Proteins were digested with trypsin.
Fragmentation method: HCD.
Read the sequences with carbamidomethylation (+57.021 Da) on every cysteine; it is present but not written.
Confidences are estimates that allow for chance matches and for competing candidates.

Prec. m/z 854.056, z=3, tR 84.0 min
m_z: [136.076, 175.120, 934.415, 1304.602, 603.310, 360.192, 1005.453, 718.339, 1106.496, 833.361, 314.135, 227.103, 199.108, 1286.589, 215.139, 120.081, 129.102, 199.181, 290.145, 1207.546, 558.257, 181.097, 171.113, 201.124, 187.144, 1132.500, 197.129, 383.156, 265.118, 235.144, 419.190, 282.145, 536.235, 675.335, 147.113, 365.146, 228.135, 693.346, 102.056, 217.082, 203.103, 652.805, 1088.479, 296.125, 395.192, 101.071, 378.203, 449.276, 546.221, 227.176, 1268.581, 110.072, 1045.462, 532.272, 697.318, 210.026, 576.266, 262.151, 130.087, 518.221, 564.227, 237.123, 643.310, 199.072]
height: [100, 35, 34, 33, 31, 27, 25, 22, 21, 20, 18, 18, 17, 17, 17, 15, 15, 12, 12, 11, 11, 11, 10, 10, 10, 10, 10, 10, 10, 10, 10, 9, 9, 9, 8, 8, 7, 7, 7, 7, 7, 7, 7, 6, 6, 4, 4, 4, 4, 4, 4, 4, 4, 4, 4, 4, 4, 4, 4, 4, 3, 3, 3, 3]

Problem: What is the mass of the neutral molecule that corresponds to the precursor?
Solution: 2559.146 Da, obtained as 3 × (m/z − 1.00728).

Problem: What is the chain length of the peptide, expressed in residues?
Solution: A total of 23 residues.

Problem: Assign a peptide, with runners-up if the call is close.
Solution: LTYVSEPESSYPTTATDDALEDR
Reliability: 99%
Alternative assignments: -

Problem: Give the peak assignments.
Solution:
102.056: imm(E)
136.076: imm(Y)
171.113: internal PT-28
175.120: y1
181.097: internal PT-18
187.144: a2
197.129: b2-18
199.072: internal SE-18
199.108: internal PT
203.103: internal TT
215.139: b2
217.082: internal SE
227.103: internal EP
237.123: internal TY-28
265.118: internal TY
290.145: y2
296.125: internal SEP-18
314.135: internal SEP
360.192: b3-18
378.203: b3
419.190: y3
532.272: y4
603.310: y5
652.805: y12^2+
675.335: b6-18
693.346: b6
718.339: y6
833.361: y7
934.415: y8
1005.453: y9
1088.479: y10-18
1106.496: y10
1207.546: y11
1286.589: y12-18
1304.602: y12

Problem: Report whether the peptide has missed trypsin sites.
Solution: Count: 0.

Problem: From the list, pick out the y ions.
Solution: y1, y2, y3, y4, y5, y6, y7, y8, y9, y10, y11 and y12.

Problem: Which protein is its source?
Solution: Centrosomal protein of 192 kDa (CEP192, Q8TEP8), residues 1040 to 1062.

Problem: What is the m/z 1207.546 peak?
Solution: The ion y11 gives the peak at m/z 1207.546; it corresponds to the last 11 residues (TTATDDALEDR), charge 1+.